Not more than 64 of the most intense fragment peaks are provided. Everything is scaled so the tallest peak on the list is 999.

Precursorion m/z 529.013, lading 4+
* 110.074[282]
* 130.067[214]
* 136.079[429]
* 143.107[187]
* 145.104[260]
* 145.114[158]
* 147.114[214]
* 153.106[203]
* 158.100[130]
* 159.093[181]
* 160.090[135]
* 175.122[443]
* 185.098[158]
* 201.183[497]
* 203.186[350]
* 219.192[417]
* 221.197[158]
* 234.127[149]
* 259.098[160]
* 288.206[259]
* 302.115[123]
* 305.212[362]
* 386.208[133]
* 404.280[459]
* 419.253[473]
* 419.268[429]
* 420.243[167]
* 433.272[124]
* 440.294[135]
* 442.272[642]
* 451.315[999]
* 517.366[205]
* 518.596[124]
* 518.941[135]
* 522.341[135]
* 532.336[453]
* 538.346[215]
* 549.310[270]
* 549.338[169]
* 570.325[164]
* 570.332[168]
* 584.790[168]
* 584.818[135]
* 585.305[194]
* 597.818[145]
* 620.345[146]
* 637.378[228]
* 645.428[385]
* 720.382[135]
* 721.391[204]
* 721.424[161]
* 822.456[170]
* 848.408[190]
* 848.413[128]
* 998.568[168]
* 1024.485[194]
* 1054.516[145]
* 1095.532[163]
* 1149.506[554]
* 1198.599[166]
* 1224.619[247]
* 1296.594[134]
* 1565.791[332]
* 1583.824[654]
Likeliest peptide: [+304.2054]-HQYDWDAATTANFLR (confidence 0.99)
Modified residues: an iTRAQ 8-plex tag on the N-terminus
Calculated mass: 2112.0332 Da
Bond coverage: 10 of 14
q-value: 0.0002
Residues whose order the peaks leave open: Y3-D4, W5-D6, N12-F13
Fragment ions: 136.079 (Imm-Y); 159.093 (Imm-W); 175.122 (y1); 288.206 (y2); 305.212 (cleaved tag); 442.272 (b1); 549.310 (y4); 570.332 (b2); 620.345 (y5); 721.391 (y6); 822.456 (y7); 848.413 (b4); 1149.506 (b6)

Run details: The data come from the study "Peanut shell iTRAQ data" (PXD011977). The sample under study is from Arachis hypogaea. Recorded for this sample: run type: fraction series; material: shell; extract: high-pH reversed-phase peptide fraction; itraq channels: mixed treatment conditions. The protein sample was treated with trypsin for digestion. Mass spectrometer used: TripleTOF 5600.